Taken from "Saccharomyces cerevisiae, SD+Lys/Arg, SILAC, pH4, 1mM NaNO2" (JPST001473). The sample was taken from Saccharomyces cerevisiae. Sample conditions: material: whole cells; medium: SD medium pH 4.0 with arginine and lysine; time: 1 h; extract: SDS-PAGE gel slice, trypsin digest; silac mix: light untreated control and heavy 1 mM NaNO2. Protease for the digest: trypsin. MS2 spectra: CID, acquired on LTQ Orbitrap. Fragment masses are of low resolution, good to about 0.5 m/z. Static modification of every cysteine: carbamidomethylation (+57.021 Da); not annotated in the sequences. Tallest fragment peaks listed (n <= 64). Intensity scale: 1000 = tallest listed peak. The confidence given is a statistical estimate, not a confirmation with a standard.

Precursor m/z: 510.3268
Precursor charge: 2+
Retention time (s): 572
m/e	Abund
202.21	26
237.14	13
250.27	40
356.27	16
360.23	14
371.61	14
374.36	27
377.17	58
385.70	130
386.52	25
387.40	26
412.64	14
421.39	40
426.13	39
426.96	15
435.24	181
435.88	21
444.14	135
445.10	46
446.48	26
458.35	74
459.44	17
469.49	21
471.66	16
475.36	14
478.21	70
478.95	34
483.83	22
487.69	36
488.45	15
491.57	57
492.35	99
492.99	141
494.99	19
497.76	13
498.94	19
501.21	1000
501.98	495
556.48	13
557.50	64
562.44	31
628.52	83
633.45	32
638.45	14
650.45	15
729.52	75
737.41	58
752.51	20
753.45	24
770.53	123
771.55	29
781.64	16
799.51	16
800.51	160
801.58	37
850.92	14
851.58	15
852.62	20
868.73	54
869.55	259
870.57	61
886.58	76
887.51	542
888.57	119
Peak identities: y2 +VK[+4.0251] 250.27; y3 +H 387.40; y4 +A 458.35; y5 +V 557.50; y6 +A 628.52; y7 +T 729.52; y8 +A 800.51; y9 +S 887.51; y9^2 444.14; b6 562.44; b7 +A 633.45; b8 +H 770.53; b8^2 385.70; b9 +V 869.55; b2-18 202.21; b4-18 374.36; b8-18 752.51; b8-17 753.45; b9-17 852.62; precursor-18^2 501.21; y4+i 459.44; b8+i 771.55; y8+i 801.58; y9+i 888.57
Suggested sequence: K[+4.0251]SATAVAHVK[+4.0251] [99%]
Modifications: a SILAC label on K1 and a SILAC label on K10 | Calculated mass: 1018.6375 Da | Cleavages seen: 9 of 9 | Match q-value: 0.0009 | Source protein: Small ribosomal subunit protein uS9A (RPS16A, P0CX51) | Position in protein: 14-23 | Organism: Saccharomyces cerevisiae | Neutral mass: 1018.639 Da | Stretches of unproven order: none